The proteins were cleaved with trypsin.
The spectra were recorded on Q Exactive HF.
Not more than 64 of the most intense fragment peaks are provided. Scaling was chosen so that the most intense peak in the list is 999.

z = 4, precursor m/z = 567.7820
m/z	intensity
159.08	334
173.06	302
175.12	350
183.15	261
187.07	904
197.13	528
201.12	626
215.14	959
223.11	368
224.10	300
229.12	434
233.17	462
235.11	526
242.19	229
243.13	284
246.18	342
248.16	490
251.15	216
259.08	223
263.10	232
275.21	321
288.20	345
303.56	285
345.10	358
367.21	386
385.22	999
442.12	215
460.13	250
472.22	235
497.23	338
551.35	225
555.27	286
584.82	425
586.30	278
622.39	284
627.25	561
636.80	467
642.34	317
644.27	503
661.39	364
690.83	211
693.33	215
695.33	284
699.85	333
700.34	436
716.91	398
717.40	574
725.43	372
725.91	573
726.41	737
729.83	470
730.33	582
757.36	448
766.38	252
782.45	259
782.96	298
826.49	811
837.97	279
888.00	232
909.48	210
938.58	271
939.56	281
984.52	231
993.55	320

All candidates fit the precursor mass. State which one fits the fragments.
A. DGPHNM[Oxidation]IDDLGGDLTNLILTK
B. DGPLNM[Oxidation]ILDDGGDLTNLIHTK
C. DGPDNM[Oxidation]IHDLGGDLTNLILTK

B

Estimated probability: 99%
What each peak is:
m/z 385.22: y3
m/z 826.49: y7
m/z 627.25: b6-NH3
m/z 644.27: b6
m/z 248.16: y2
m/z 757.36: b7
m/z 584.82: y11²⁺
m/z 367.21: y3-H2O
m/z 725.43: y6
m/z 345.10: internal-DDGG
m/z 497.23: b5
m/z 699.85: y13²⁺
m/z 642.34: y12²⁺
m/z 173.06: b2
m/z 939.56: y8
m/z 472.22: internal-PLNM[Oxidation]
m/z 690.83: y13-H2O²⁺